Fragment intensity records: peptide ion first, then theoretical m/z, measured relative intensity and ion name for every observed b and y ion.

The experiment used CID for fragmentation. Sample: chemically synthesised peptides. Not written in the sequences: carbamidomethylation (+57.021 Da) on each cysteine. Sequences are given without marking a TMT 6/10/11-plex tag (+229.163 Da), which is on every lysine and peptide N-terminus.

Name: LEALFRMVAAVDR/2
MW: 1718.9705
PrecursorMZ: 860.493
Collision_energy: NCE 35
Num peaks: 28
315.682 3 y6++
343.254 5 b1
460.251 2 y4
472.297 12 b2
480.297 2 b6++
531.289 3 y5
532.787 1 y9++
543.334 6 b3
545.818 3 b7++
595.352 3 b8++
624.848 23 y11++
630.357 6 y6
656.418 10 b4
666.389 18 b10++
689.369 5 y12++
715.923 8 b11++
761.397 7 y7
773.437 100 b12++
803.486 17 b5
917.499 3 y8
959.588 5 b6
1090.628 2 b7
1189.696 4 b8
1248.688 2 y11
1260.734 3 b9
1331.771 3 b10
1430.839 3 b11
1545.866 56 b12

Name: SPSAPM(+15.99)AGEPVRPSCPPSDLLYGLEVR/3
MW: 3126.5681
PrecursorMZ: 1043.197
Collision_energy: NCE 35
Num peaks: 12
572.324 17 b4
885.429 17 b15++
962.567 83 y8
979.512 17 y17++
1025.998 33 b18++
1028.038 83 y18++
1073.513 33 b9
1083.511 83 b19++
1278.633 50 y23++
1358.731 17 y12
1406.194 100 y26++
1427.701 50 b25++

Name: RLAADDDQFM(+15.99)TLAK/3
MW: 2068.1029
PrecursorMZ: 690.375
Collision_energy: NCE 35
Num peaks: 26
376.276 17 y1
378.732 28 b5++
436.245 48 b6++
447.313 50 y2
493.759 100 b7++
557.788 19 b8++
560.397 22 y3
631.322 28 b9++
641.430 2 b4
657.334 2 y9++
661.445 28 y4
704.840 21 b10++
714.848 7 y10++
755.364 19 b11++
756.457 9 b5
808.480 7 y5
811.906 28 b12++
847.424 16 b13++
871.484 3 b6
955.548 3 y6
986.510 7 b7
1083.607 14 y7
1114.569 7 b8
1198.634 7 y8
1261.637 3 b9
1313.661 5 y9

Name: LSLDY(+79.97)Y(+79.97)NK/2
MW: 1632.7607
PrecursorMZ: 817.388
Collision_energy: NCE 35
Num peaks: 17
343.254 44 b1
376.276 32 y1
430.286 30 b2
490.319 11 y2
543.370 23 b3
546.206 3 y5++
602.748 1 y6++
646.264 2 y7++
658.397 100 b4
733.348 9 y3
901.427 6 b5
976.378 68 y4
1091.405 29 y5
1144.457 4 b6
1204.489 25 y6
1258.500 18 b7
1291.521 53 y7

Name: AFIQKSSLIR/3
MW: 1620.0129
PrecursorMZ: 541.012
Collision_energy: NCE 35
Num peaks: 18
175.119 11 y1
288.203 1 y2
301.207 6 b1
401.287 2 y3
448.276 10 b2
466.808 4 y6++
488.319 5 y4
523.842 16 b5++
530.837 10 y7++
561.360 8 b3
567.358 9 b6++
575.351 4 y5
587.379 11 y8++
610.874 49 b7++
660.914 28 y9++
667.416 100 b8++
689.418 3 b4
723.958 60 b9++

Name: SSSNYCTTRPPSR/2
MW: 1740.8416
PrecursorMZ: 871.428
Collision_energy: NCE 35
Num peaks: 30
317.202 6 b1
357.206 1 y6++
359.204 4 y3
404.234 8 b2
407.730 1 y7++
456.257 100 y4
491.266 6 b3
569.277 1 y9++
605.309 18 b4
612.358 6 y5
626.299 4 y10++
643.803 44 b9++
669.815 6 y11++
692.330 3 b10++
713.405 17 y6
740.856 3 b11++
768.373 24 b5
784.372 86 b12++
814.453 18 y7
928.403 18 b6
974.484 4 y8
1029.451 11 b7
1130.499 13 b8
1137.547 7 y9
1251.590 8 y10
1286.600 91 b9
1338.622 6 y11
1383.652 1 b10
1425.654 2 y12
1567.737 13 b12

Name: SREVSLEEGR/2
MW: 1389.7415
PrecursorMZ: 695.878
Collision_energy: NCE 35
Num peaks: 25
232.140 66 y2
302.158 1 y5++
317.202 8 b1
361.183 65 y3
394.727 3 b5++
451.269 9 b6++
459.730 7 y8++
473.303 20 b2
490.226 10 y4
515.790 34 b7++
537.781 12 y9++
580.311 33 b8++
602.346 36 b3
603.310 31 y5
608.822 45 b9++
690.342 6 y6
701.414 6 b4
788.446 2 b5
789.410 30 y7
901.530 26 b6
918.453 35 y8
1030.573 77 b7
1074.554 2 y9
1159.616 100 b8
1216.637 40 b9

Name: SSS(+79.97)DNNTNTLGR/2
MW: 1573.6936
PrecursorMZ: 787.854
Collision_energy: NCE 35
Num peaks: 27
232.140 4 y2
317.202 8 b1
331.185 3 y6++
345.224 7 y3
388.206 2 y7++
404.234 9 b2
445.228 3 y8++
446.272 17 y4
502.741 5 y9++
560.315 15 y5
571.233 9 b3
586.241 7 y10++
629.757 11 y11++
661.363 20 y6
686.260 65 b4
775.406 14 y7
800.302 6 b5
889.449 100 y8
914.345 8 b6
1004.476 62 y9
1015.393 5 b7
1129.436 4 b8
1171.474 5 y10
1230.484 4 b9
1258.506 4 y11
1343.568 4 b10
1400.589 18 b11

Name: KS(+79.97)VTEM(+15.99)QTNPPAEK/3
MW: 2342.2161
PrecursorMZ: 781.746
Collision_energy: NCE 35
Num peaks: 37
294.218 2 b1++
337.208 5 y4++
376.276 22 y1
377.717 17 b2++
385.734 45 y5++
427.251 3 b3++
442.756 2 y6++
493.279 4 y7++
505.318 14 y2
542.296 8 b5++
557.309 1 y8++
576.355 9 y3
587.428 3 b1
615.814 12 b6++
630.826 16 y9++
673.408 33 y4
679.843 14 b7++
695.348 3 y10++
730.367 29 b8++
745.872 17 y11++
754.426 54 b2
770.461 100 y5
787.388 7 b9++
835.915 7 b10++
878.905 2 y13++
884.504 23 y6
919.960 4 b12++
984.481 6 b13++
985.552 12 y7
1083.585 2 b5
1113.610 3 y8
1230.621 1 b6
1260.646 4 y9
1358.679 1 b7
1389.688 3 y10
1490.736 2 y11
1573.770 5 b9

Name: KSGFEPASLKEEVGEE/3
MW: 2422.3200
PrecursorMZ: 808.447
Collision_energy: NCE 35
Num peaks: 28
337.734 4 b2++
366.244 6 b3++
433.193 4 y4
439.779 15 b4++
504.300 100 b5++
552.826 21 b6++
587.428 6 b1
588.345 35 b7++
631.861 15 b8++
674.460 4 b2
688.403 19 b9++
691.278 12 y6
708.875 21 y11++
867.032 38 b10++
878.550 8 b4
918.957 4 y15++
931.553 29 b11++
996.074 48 b12++
1007.593 35 b5
1045.609 19 b13++
1048.536 15 y7
1074.119 15 b14++
1138.641 4 b15++
1161.620 8 y8
1175.682 4 b7
1248.652 15 y9
1319.689 4 y10
1416.742 31 y11

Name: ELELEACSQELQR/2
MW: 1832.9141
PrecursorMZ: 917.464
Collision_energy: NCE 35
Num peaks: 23
303.178 3 y2
359.213 32 b1
416.262 19 y3
472.297 24 b2
545.304 9 y4
560.756 1 y9++
601.339 100 b3
617.298 9 y10++
673.363 9 y5
714.424 43 b4
760.395 24 y6
843.466 97 b5
991.463 81 y8
1074.534 16 b7
1120.505 52 y9
1161.566 11 b8
1233.589 80 y10
1289.625 16 b9
1362.632 31 y11
1418.667 43 b10
1475.716 45 y12
1531.751 13 b11
1659.810 19 b12

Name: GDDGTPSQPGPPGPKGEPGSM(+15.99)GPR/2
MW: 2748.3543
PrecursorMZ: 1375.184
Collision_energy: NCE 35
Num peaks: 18
517.246 58 b3
675.315 25 b5
717.335 33 y7
859.399 8 b7
881.959 17 y16++
987.458 75 b8
1038.031 25 y19++
1117.065 100 y21++
1141.532 25 b10
1174.579 50 y22++
1288.129 8 b23++
1335.638 8 b12
1357.710 17 y11
1414.731 8 y12
1511.784 8 y13
1608.837 25 y14
1762.911 100 y16
1846.970 8 b15